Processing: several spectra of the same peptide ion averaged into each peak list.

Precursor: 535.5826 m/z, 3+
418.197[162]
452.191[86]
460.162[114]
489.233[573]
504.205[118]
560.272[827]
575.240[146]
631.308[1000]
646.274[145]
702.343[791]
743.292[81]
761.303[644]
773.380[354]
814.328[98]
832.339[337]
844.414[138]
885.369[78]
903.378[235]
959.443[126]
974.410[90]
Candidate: MGLSDAADAAAAAAENR (confident, 99%)
Modified residues: none | Calculated monoisotopic mass: 1603.7260 Da | Order taken from the database: M1-D5, E15-R17
Peak annotations:
418.197,y3
489.233,y4
560.272,y5
631.308,y6
702.343,y7
773.380,y8
844.414,y9
959.443,y10
504.205,b5
575.240,b6
646.274,b7
761.303,b8
832.339,b9
903.378,b10
974.410,b11
743.292,b8-18
814.328,b9-18
885.369,b10-18

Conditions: The sample material stems from Zea mays. The experiment used CID for fragmentation.